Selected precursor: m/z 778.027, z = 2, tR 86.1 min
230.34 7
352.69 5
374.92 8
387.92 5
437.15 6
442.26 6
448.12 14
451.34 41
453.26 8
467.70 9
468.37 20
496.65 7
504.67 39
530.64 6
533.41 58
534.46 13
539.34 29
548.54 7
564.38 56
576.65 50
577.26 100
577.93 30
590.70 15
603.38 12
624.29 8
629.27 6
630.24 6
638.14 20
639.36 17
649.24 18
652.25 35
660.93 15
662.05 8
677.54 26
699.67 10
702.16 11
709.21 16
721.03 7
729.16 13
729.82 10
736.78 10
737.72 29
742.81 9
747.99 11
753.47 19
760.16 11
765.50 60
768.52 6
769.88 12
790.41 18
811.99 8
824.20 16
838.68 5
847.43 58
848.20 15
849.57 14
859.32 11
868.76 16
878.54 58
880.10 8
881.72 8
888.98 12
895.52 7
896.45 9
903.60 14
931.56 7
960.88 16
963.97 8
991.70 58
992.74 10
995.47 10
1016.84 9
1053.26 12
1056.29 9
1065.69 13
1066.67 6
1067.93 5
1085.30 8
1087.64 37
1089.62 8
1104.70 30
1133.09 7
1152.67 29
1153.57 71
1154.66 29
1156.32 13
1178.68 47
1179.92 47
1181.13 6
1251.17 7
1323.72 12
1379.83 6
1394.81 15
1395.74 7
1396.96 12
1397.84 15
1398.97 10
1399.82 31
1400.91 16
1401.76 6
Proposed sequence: (+304.21)-YAILLLLK(+304.21) (uncertain); else (+304.21)-YALLLLLK(+304.21) (uncertain)
The sequence fits with Ile and with Leu.
Precursor neutral mass: 1554.039 Da
Fragment annotation (top candidate):
451.34 → y1
468.37 → b1
539.34 → b2
564.38 → y2
652.25 → b3
677.54 → y3
765.50 → b4
878.54 → b5
903.60 → y5
991.70 → b6
992.74 → b6 isotope
1016.84 → y6
1087.64 → y7
1104.70 → b7

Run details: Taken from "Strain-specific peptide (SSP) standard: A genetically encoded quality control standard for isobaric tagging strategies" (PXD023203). Species sampled: Mus musculus. Conditions of this sample: material: liver; mixed channels: liver from 8 mouse strains (129S1/SvImJ, A/J, C57BL/6J, CAST/EiJ, NOD/ShiLtJ, NZO/HlLtJ, PWK/PhJ, WSB/EiJ). Proteolysis: trypsin. Tandem mass spectra were obtained on Orbitrap Eclipse by means of CID fragmentation. Fragments were measured at unit resolution, so match them within 0.5 m/z.